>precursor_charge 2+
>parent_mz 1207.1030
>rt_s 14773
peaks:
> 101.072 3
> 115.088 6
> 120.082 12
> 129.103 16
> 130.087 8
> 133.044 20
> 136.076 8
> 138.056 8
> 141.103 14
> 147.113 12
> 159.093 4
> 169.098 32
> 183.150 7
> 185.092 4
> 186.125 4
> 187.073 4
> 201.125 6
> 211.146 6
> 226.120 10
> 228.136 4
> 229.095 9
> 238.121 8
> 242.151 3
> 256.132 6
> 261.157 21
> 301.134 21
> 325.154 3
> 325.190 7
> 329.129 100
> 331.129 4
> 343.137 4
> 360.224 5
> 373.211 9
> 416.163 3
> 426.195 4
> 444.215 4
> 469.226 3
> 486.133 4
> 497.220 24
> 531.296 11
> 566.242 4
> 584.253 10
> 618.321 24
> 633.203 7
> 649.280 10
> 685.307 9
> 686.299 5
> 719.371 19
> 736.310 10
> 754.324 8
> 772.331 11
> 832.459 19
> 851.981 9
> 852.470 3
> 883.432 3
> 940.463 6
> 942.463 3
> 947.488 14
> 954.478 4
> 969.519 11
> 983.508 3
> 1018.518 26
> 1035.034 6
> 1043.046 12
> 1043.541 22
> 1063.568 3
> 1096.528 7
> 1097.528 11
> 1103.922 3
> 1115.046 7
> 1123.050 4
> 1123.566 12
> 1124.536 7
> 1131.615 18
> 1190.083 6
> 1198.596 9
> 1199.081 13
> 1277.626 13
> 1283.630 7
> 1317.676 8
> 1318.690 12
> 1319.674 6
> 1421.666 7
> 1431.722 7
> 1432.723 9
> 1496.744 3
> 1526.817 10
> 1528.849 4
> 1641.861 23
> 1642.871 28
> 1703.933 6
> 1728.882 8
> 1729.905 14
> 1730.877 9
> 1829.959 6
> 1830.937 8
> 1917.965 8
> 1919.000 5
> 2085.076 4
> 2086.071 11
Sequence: PAC(+57.02)PASTSPLNWLADLTSGNVNK
Estimated probability: 99%
Modifications: carbamidomethylation on C3 | Elemental formula: C104H165N29O35S | Explained intensity: 66% | Bonds covered: 18 of 22 | Protein match: Lysine-specific demethylase 3A (KDM3A, Q9Y4C1) | Precursor neutral mass: 2412.191 Da | Residues the ladder does not order: P1-A2, P4-A5, P9-L10, G19-N20
Assigned peaks: 129.10 y1-H2O; 130.09 y1-NH3; 133.04 imm(C(cam)); 141.10 a2; 147.11 y1; 159.09 imm(W); 169.10 b2; 183.15 int PL-CO; 185.09 int SP; 187.07 int AD; 211.15 int PL; 228.14 int LN; 238.12 int PAS-H2O; 256.13 int PAS; 261.16 y2; 301.13 a3; 325.19 int PLN; 329.13 b3; 360.22 y3; 416.16 int C(+57.02)PAS; 469.23 a5; 497.22 b5; 531.30 y5; 566.24 b6-H2O; 584.25 b6; 618.32 y6; 685.31 b7; 719.37 y7; 754.32 b8-H2O; 772.33 b8; 832.46 y8; 947.49 y9; 1018.52 y10; 1043.05 y20++; 1043.54 y20++ 13C; 1096.53 b11; 1123.05 y21++; 1131.62 y11; 1198.60 parent-NH3++; 1317.68 y12; 1318.69 y12 13C; 1431.72 y13; 1432.72 y13 13C; 1526.82 y14-H2O; 1641.86 y15; 1642.87 y15 13C; 1728.88 y16; 1829.96 y17; 2085.08 y20

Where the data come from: The sample was prepared from Homo sapiens. Recorded for this sample: material: cell line; strain: A2780. Peptides were generated by digestion with trypsin. Fragmentation type: HCD.